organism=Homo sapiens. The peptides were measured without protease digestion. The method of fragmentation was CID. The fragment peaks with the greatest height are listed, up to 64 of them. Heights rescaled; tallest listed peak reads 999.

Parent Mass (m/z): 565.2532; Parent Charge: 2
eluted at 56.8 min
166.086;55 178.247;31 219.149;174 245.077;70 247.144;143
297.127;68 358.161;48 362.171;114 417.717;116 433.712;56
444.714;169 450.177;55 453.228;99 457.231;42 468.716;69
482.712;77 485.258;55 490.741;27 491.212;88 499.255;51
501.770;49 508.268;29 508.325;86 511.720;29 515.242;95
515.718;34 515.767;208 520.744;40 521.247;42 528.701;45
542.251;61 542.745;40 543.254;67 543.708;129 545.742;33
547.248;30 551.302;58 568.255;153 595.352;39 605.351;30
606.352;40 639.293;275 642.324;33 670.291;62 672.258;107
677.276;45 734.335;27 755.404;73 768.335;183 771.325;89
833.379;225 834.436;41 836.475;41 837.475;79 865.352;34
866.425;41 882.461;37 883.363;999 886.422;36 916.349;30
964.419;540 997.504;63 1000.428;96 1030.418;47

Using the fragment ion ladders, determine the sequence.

The neutral mass of the precursor (m/z 565.2532, 2+) is 1128.492 Da.

The y ions, taken from the C-terminus, build up from water plus a proton (19.018):
y1 166.086: +147.068 = F
y2 297.127: +131.041 = M
y3 453.228: +156.101 = R
y4 568.255: +115.027 = D
y5 639.293: +71.038 = A
y6 768.335: +129.042 = E
y7 883.363: +115.028 = D
From the last y ion up to MH+: 246.14 = a gap, perhaps F + V

b-ion ladder, read starting at the N-terminus, from a single proton (1.007):
b2 247.144: +246.137 = a gap, perhaps F + V
b3 362.171: +115.027 = D
b4 491.212: +129.041 = E
b? 677.276: +186.064 = a gap, perhaps W, or A + D, or E + G
b? 833.379: +156.103 = R
b? 964.419: +131.040 = M
The last b ion falls 147.07 short of MH+ minus water, which corresponds to F

So far the sequence reads [246.137]DEADRMF, with masses in place of the unread parts.

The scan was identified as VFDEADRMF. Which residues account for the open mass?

246.137 Da is VF, whose residues add up to 246.137.
Its calculated mass is 1128.491 Da, and the precursor gives 1128.492.

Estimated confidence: almost certain
Labelled peaks: 166.09 = y1; 219.15 = a2; 245.08 = int(DE); 247.14 = b2; 297.13 = y2; 362.17 = b3; 453.23 = y3; 482.71 = b8++; 491.21 = b4; 515.72 = y8++; 568.26 = y4; 639.29 = y5; 677.28 = b6; 768.34 = y6; 833.38 = b7; 865.35 = y7-H2O; 883.36 = y7; 964.42 = b8